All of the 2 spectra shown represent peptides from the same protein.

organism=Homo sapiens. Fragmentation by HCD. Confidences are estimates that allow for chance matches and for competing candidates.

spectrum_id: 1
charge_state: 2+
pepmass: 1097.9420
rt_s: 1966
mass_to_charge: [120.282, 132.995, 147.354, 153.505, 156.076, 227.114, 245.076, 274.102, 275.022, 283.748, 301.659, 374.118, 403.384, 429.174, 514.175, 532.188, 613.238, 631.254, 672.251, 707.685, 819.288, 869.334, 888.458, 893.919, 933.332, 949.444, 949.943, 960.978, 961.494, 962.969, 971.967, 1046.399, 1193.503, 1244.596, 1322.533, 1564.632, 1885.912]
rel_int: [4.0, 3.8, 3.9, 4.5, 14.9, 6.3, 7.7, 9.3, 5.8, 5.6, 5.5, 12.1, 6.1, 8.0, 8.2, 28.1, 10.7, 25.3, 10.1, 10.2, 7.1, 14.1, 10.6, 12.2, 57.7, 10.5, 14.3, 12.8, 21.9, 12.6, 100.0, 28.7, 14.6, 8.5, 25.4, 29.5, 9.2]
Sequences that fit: {"TGDEEVNQEFINM(ox)NESDAH": "99%"}
Fragment assignments: 156.076 -> y1; 227.114 -> y2; 245.076 -> int(DE); 274.102 -> b3; 374.118 -> int(DEE); 429.174 -> y4; 514.175 -> b5-18; 532.188 -> b5; 613.238 -> b6-18; 631.254 -> b6; 672.251 -> y6; 819.288 -> y7; 869.334 -> y8-64; 933.332 -> y8; 1193.503 -> y10; 1322.533 -> y11; 1564.632 -> y13

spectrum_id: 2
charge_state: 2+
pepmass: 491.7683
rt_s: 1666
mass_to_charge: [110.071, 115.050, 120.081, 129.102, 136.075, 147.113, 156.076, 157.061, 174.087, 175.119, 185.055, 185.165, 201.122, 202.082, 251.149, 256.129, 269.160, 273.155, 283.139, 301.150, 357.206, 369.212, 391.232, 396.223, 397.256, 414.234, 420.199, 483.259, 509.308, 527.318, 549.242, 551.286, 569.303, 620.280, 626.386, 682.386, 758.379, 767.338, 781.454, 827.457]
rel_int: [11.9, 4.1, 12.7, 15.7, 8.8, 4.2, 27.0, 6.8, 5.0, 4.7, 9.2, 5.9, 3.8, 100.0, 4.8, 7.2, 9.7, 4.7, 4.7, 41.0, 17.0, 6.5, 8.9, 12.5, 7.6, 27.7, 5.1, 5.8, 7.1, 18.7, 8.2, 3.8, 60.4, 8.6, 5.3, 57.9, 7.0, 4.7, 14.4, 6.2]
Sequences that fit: {"SNVLGDKLH": "99%"}
Fragment assignments: 110.071 -> imm H; 156.076 -> y1; 174.087 -> a2; 185.055 -> b2-17; 202.082 -> b2; 251.149 -> y2-18; 269.160 -> y2; 273.155 -> a3; 283.139 -> b3-18; 301.150 -> b3; 391.232 -> y7^2+; 396.223 -> b4-18; 397.256 -> y3; 414.234 -> b4; 483.259 -> parent-17^2+; 569.303 -> y5; 682.386 -> y6; 781.454 -> y7; 827.457 -> b8

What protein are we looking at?
Myeloid leukemia factor 1 (MLF1, P58340).

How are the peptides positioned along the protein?
TGDEEVNQEFINMNESDAH (175-193), SNVLGDKLH (249-257).

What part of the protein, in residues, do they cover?
Together they cover 28 out of 268 residues (10%).